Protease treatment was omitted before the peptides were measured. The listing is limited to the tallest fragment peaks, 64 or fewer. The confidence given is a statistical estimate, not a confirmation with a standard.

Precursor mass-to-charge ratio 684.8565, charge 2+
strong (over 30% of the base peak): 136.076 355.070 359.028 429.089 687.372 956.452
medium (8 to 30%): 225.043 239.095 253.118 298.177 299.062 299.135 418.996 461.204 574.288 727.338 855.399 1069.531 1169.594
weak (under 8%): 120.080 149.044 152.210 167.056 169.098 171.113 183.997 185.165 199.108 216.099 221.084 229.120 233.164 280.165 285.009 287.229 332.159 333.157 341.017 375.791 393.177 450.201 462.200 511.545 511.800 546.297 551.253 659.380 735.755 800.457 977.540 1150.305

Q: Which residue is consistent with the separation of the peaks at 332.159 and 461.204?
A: A difference of 129.045 is observed; it matches glutamate (E), residue mass 129.043.

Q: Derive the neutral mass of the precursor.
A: By the relation M = (m/z − 1.00728) × 2, M is 1367.698 Da.

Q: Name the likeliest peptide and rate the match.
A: {"PAYELLITGGTYA": "secure, 99%"}

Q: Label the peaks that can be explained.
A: 136.076 is imm Y | 169.098 is b2 | 216.099 is internal TGG | 253.118 is y2 | 332.159 is b3 | 393.177 is y4-H2O | 450.201 is y5-H2O | 461.204 is b4 | 546.297 is a5 | 574.288 is b5 | 659.380 is a6 | 687.372 is b6 | 800.457 is b7

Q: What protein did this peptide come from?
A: Tetraspanin-3 (TSPAN3, O60637), residues 241 to 253.

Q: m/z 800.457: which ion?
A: The ion b7 gives the peak at m/z 800.457; it corresponds to the first 7 residues (PAYELLI), charge 1+.